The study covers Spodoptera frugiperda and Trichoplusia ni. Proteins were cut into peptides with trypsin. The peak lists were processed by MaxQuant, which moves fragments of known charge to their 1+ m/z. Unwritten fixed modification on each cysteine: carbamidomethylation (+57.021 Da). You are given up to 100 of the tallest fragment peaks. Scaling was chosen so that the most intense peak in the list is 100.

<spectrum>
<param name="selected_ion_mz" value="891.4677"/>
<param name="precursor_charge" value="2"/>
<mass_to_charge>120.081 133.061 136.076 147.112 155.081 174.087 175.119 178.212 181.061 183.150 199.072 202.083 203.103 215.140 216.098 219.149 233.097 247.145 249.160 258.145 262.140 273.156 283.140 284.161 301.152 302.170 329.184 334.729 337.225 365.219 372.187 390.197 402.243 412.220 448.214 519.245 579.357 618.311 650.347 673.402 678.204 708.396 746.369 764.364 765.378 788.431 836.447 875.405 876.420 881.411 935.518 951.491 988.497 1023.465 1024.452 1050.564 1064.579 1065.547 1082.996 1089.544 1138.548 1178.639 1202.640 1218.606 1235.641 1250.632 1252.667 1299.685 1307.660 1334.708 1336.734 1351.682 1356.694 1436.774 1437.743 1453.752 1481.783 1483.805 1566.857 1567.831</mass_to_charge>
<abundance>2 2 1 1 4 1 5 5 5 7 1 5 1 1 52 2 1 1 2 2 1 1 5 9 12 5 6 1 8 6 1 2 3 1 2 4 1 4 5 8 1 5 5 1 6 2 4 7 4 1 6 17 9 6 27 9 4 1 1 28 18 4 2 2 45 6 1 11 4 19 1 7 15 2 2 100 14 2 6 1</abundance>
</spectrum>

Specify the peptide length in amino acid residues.
It contains 16 residues.

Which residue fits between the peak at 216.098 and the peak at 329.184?
That is a gap of 113.086, so it matches leucine or isoleucine (L/I) (residue mass 113.084).

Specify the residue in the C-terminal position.
Residue: lysine (K).

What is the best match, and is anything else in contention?
SQIPGPITLEQVEQDK 99%

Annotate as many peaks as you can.
1453.752 y13; 216.098 b2; 1089.544 y9; 1356.694 y12; 1299.685 y11; 988.497 y8; 875.405 y7; 365.219 IPGP internal; 329.184 b3; 1566.857 y14; 650.347 y11 2+; 746.369 y6; 519.245 y4; 618.311 y5; 155.081 PG internal; 390.197 y3; 1202.640 y10; 199.072 b2-NH3; 147.112 y1; 262.140 y2; 372.187 y3-H2O; 215.140 IT internal

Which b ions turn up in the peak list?
b2 and b3.